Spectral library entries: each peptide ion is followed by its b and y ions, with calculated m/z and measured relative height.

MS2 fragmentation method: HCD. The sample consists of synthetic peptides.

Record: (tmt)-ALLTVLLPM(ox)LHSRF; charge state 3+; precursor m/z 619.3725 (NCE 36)
• mz: 166.0863, RelativeIntensity: 0.02, assignment: y1+
• mz: 273.6428, RelativeIntensity: 0.01, assignment: y4++
• mz: 301.2073, RelativeIntensity: 0.04, assignment: b1+
• mz: 322.1874, RelativeIntensity: 0.02, assignment: y2+
• mz: 330.1848, RelativeIntensity: 0.02, assignment: y5++
• mz: 403.7025, RelativeIntensity: 0.04, assignment: y6++
• mz: 409.2194, RelativeIntensity: 0.10, assignment: y3+
• mz: 414.2914, RelativeIntensity: 0.11, assignment: b2+
• mz: 452.2289, RelativeIntensity: 0.48, assignment: y7++
• mz: 508.7709, RelativeIntensity: 0.04, assignment: y8++
• mz: 527.3754, RelativeIntensity: 0.19, assignment: b3+
• mz: 546.2783, RelativeIntensity: 0.14, assignment: y4+
• mz: 628.4232, RelativeIntensity: 0.64, assignment: b4+
• mz: 659.3624, RelativeIntensity: 0.16, assignment: y5+
• mz: 727.4915, RelativeIntensity: 1.00, assignment: b5+
• mz: 806.3978, RelativeIntensity: 0.05, assignment: y6+
• mz: 840.5756, RelativeIntensity: 0.55, assignment: b6+
• mz: 903.4506, RelativeIntensity: 0.55, assignment: y7+
• mz: 1016.5346, RelativeIntensity: 0.05, assignment: y8+
• mz: 1129.6187, RelativeIntensity: 0.02, assignment: y9+

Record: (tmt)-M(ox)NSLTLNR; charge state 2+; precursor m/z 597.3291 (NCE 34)
• mz: 175.1190, RelativeIntensity: 1.00, assignment: y1+
• mz: 289.1619, RelativeIntensity: 0.09, assignment: y2+
• mz: 377.2056, RelativeIntensity: 0.14, assignment: b1+
• mz: 402.2459, RelativeIntensity: 0.07, assignment: y3+
• mz: 491.2485, RelativeIntensity: 0.05, assignment: b2+
• mz: 503.2936, RelativeIntensity: 0.10, assignment: y4+
• mz: 578.2806, RelativeIntensity: 0.10, assignment: b3+
• mz: 616.3777, RelativeIntensity: 0.10, assignment: y5+
• mz: 691.3646, RelativeIntensity: 0.11, assignment: b4+
• mz: 703.4097, RelativeIntensity: 0.11, assignment: y6+
• mz: 792.4123, RelativeIntensity: 0.15, assignment: b5+
• mz: 817.4526, RelativeIntensity: 0.27, assignment: y7+
• mz: 905.4964, RelativeIntensity: 0.06, assignment: b6+
• mz: 1019.5393, RelativeIntensity: 0.06, assignment: b7+

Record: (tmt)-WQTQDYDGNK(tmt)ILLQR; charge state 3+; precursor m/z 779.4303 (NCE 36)
• mz: 175.1190, RelativeIntensity: 0.62, assignment: y1+
• mz: 303.1775, RelativeIntensity: 0.05, assignment: y2+
• mz: 416.2495, RelativeIntensity: 0.27, assignment: b1+
• mz: 500.3474, RelativeIntensity: 0.05, assignment: y6++
• mz: 529.3456, RelativeIntensity: 0.13, assignment: y4+
• mz: 544.3081, RelativeIntensity: 0.20, assignment: b2+
• mz: 557.3689, RelativeIntensity: 0.04, assignment: y7++
• mz: 585.8796, RelativeIntensity: 1.00, assignment: y8++
• mz: 642.4297, RelativeIntensity: 0.09, assignment: y5+
• mz: 645.3558, RelativeIntensity: 0.12, assignment: b3+
• mz: 724.9248, RelativeIntensity: 0.44, assignment: y10++
• mz: 782.4382, RelativeIntensity: 0.04, assignment: y11++
• mz: 846.4675, RelativeIntensity: 0.04, assignment: y12++
• mz: 847.9305, RelativeIntensity: 0.18, assignment: b10++
• mz: 888.4413, RelativeIntensity: 0.41, assignment: b5+
• mz: 896.9914, RelativeIntensity: 0.11, assignment: y13++
• mz: 904.4726, RelativeIntensity: 0.19, assignment: b11++
• mz: 961.0207, RelativeIntensity: 0.20, assignment: y14++
• mz: 1017.5566, RelativeIntensity: 0.10, assignment: b13++
• mz: 1081.5859, RelativeIntensity: 0.32, assignment: b14++
• mz: 1166.5316, RelativeIntensity: 0.38, assignment: b7+
• mz: 1170.7520, RelativeIntensity: 0.14, assignment: y8+
• mz: 1448.8423, RelativeIntensity: 0.04, assignment: y10+

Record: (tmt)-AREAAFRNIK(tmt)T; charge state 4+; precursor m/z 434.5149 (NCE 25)
• mz: 120.0655, RelativeIntensity: 0.25, assignment: y1+
• mz: 229.1579, RelativeIntensity: 0.67, assignment: b2++
• mz: 293.6791, RelativeIntensity: 0.54, assignment: b3++
• mz: 301.2073, RelativeIntensity: 0.12, assignment: b1+
• mz: 329.1977, RelativeIntensity: 0.08, assignment: b4++
• mz: 344.5364, RelativeIntensity: 0.75, assignment: b7+++
• mz: 364.7163, RelativeIntensity: 0.21, assignment: b5++
• mz: 382.5508, RelativeIntensity: 0.42, assignment: b8+++
• mz: 420.2455, RelativeIntensity: 0.67, assignment: b9+++
• mz: 438.2505, RelativeIntensity: 0.29, assignment: b6++
• mz: 477.3234, RelativeIntensity: 1.00, assignment: y2+
• mz: 478.9508, RelativeIntensity: 0.08, assignment: y10+++
• mz: 504.3136, RelativeIntensity: 0.71, assignment: y6++
• mz: 516.3010, RelativeIntensity: 0.17, assignment: b7++
• mz: 539.3314, RelativeIntensity: 0.08, assignment: b10+++
• mz: 539.8322, RelativeIntensity: 0.96, assignment: y7++
• mz: 575.3507, RelativeIntensity: 0.83, assignment: y8++
• mz: 590.4075, RelativeIntensity: 0.17, assignment: y3+
• mz: 639.8720, RelativeIntensity: 0.42, assignment: y9++
• mz: 704.4504, RelativeIntensity: 0.17, assignment: y4+

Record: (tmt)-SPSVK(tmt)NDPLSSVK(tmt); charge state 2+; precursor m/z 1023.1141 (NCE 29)
• mz: 317.2022, RelativeIntensity: 0.15, assignment: b1+
• mz: 376.2757, RelativeIntensity: 0.26, assignment: y1+
• mz: 475.3441, RelativeIntensity: 0.06, assignment: y2+
• mz: 501.2870, RelativeIntensity: 0.02, assignment: b3+
• mz: 562.3762, RelativeIntensity: 0.06, assignment: y3+
• mz: 593.8452, RelativeIntensity: 0.17, assignment: b7++
• mz: 600.3555, RelativeIntensity: 0.09, assignment: b4+
• mz: 649.4082, RelativeIntensity: 0.09, assignment: y4+
• mz: 698.9136, RelativeIntensity: 0.02, assignment: b9++
• mz: 723.4401, RelativeIntensity: 0.06, assignment: y9++
• mz: 772.9742, RelativeIntensity: 0.04, assignment: y10++
• mz: 785.9457, RelativeIntensity: 0.04, assignment: b11++
• mz: 835.4799, RelativeIntensity: 0.11, assignment: b12++
• mz: 859.5450, RelativeIntensity: 1.00, assignment: y6+
• mz: 865.0167, RelativeIntensity: 0.62, assignment: y12++
• mz: 974.5720, RelativeIntensity: 0.04, assignment: y7+
• mz: 1071.6562, RelativeIntensity: 0.04, assignment: b6+
• mz: 1088.6149, RelativeIntensity: 0.04, assignment: y8+
• mz: 1186.6832, RelativeIntensity: 0.66, assignment: b7+
• mz: 1445.8728, RelativeIntensity: 0.02, assignment: y9+
• mz: 1729.0260, RelativeIntensity: 0.04, assignment: y12+

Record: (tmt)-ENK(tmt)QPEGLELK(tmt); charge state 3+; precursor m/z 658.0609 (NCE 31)
• mz: 309.7048, RelativeIntensity: 0.01, assignment: y3++
• mz: 359.2128, RelativeIntensity: 0.12, assignment: b1+
• mz: 376.2757, RelativeIntensity: 0.20, assignment: y1+
• mz: 415.7604, RelativeIntensity: 0.18, assignment: b3++
• mz: 473.2557, RelativeIntensity: 0.04, assignment: b2+
• mz: 479.7897, RelativeIntensity: 1.00, assignment: b4++
• mz: 489.3598, RelativeIntensity: 0.26, assignment: y2+
• mz: 507.8053, RelativeIntensity: 0.15, assignment: y7++
• mz: 528.3161, RelativeIntensity: 0.06, assignment: b5++
• mz: 592.8374, RelativeIntensity: 0.78, assignment: b6++
• mz: 618.4024, RelativeIntensity: 0.23, assignment: y3+
• mz: 621.3481, RelativeIntensity: 0.28, assignment: b7++
• mz: 677.8902, RelativeIntensity: 0.36, assignment: b8++
• mz: 731.4865, RelativeIntensity: 0.07, assignment: y4+
• mz: 742.4115, RelativeIntensity: 0.50, assignment: b9++
• mz: 750.4635, RelativeIntensity: 0.08, assignment: y9++
• mz: 788.5079, RelativeIntensity: 0.39, assignment: y5+
• mz: 798.9535, RelativeIntensity: 0.19, assignment: b10++
• mz: 807.4850, RelativeIntensity: 0.20, assignment: y10++
• mz: 830.5136, RelativeIntensity: 0.02, assignment: b3+
• mz: 917.5505, RelativeIntensity: 0.05, assignment: y6+
• mz: 958.5722, RelativeIntensity: 0.12, assignment: b4+
• mz: 1014.6033, RelativeIntensity: 0.42, assignment: y7+
• mz: 1142.6619, RelativeIntensity: 0.03, assignment: y8+

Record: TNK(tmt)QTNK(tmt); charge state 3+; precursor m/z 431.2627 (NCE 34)
• mz: 216.0979, RelativeIntensity: 0.37, assignment: b2+
• mz: 287.1815, RelativeIntensity: 0.42, assignment: b3++
• mz: 351.2108, RelativeIntensity: 0.23, assignment: b4++
• mz: 376.2757, RelativeIntensity: 0.57, assignment: y1+
• mz: 490.3187, RelativeIntensity: 1.00, assignment: y2+
• mz: 538.8450, RelativeIntensity: 0.60, assignment: y5++
• mz: 573.3558, RelativeIntensity: 0.43, assignment: b3+
• mz: 591.3663, RelativeIntensity: 0.70, assignment: y3+
• mz: 595.8665, RelativeIntensity: 0.10, assignment: y6++
• mz: 701.4144, RelativeIntensity: 0.10, assignment: b4+
• mz: 719.4249, RelativeIntensity: 0.19, assignment: y4+

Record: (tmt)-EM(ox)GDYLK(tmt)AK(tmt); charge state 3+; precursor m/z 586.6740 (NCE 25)
• mz: 359.2128, RelativeIntensity: 0.06, assignment: b1+
• mz: 376.2757, RelativeIntensity: 0.05, assignment: y1+
• mz: 402.7890, RelativeIntensity: 0.04, assignment: y3++
• mz: 447.3128, RelativeIntensity: 0.07, assignment: y2+
• mz: 459.3311, RelativeIntensity: 0.02, assignment: y4++
• mz: 506.2482, RelativeIntensity: 0.01, assignment: b2+
• mz: 540.8627, RelativeIntensity: 1.00, assignment: y5++
• mz: 626.8869, RelativeIntensity: 0.05, assignment: y7++
• mz: 656.3546, RelativeIntensity: 0.09, assignment: b7++
• mz: 678.2966, RelativeIntensity: 0.36, assignment: b4+
• mz: 691.8732, RelativeIntensity: 0.05, assignment: b8++
• mz: 700.4046, RelativeIntensity: 0.08, assignment: y8++
• mz: 841.3599, RelativeIntensity: 0.01, assignment: b5+
• mz: 954.4440, RelativeIntensity: 0.02, assignment: b6+

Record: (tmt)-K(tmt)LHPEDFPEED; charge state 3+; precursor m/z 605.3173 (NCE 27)
• mz: 134.0448, RelativeIntensity: 0.12, assignment: y1+
• mz: 263.0874, RelativeIntensity: 0.10, assignment: y2+
• mz: 419.2892, RelativeIntensity: 0.23, assignment: b3++
• mz: 467.8156, RelativeIntensity: 0.01, assignment: b4++
• mz: 489.1827, RelativeIntensity: 0.22, assignment: y4+
• mz: 532.3369, RelativeIntensity: 0.08, assignment: b5++
• mz: 589.8503, RelativeIntensity: 0.68, assignment: b6++
• mz: 636.2512, RelativeIntensity: 0.02, assignment: y5+
• mz: 663.3845, RelativeIntensity: 1.00, assignment: b7++
• mz: 700.5121, RelativeIntensity: 0.01, assignment: b2+
• mz: 711.9109, RelativeIntensity: 0.03, assignment: b8++
• mz: 776.4322, RelativeIntensity: 0.45, assignment: b9++
• mz: 837.5711, RelativeIntensity: 0.04, assignment: b3+
• mz: 840.9535, RelativeIntensity: 0.05, assignment: b10++

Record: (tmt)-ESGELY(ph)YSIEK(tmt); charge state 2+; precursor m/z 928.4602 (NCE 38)
• mz: 359.2128, RelativeIntensity: 0.69, assignment: b1+
• mz: 376.2757, RelativeIntensity: 1.00, assignment: y1+
• mz: 446.2448, RelativeIntensity: 0.31, assignment: b2+
• mz: 503.2663, RelativeIntensity: 0.22, assignment: b3+
• mz: 505.3183, RelativeIntensity: 0.58, assignment: y2+
• mz: 618.4024, RelativeIntensity: 0.27, assignment: y3+
• mz: 632.3089, RelativeIntensity: 0.71, assignment: b4+
• mz: 705.4344, RelativeIntensity: 0.40, assignment: y4+
• mz: 745.3929, RelativeIntensity: 0.48, assignment: b5+
• mz: 868.4977, RelativeIntensity: 0.33, assignment: y5+
• mz: 988.4226, RelativeIntensity: 0.34, assignment: b6+
• mz: 1111.5275, RelativeIntensity: 0.10, assignment: y6+
• mz: 1151.4860, RelativeIntensity: 0.14, assignment: b7+
• mz: 1224.6115, RelativeIntensity: 0.10, assignment: y7+
• mz: 1238.5179, RelativeIntensity: 0.06, assignment: b8+
• mz: 1351.6021, RelativeIntensity: 0.04, assignment: b9+
• mz: 1410.6755, RelativeIntensity: 0.06, assignment: y9+
• mz: 1480.6447, RelativeIntensity: 0.13, assignment: b10+
• mz: 1497.7075, RelativeIntensity: 0.09, assignment: y10+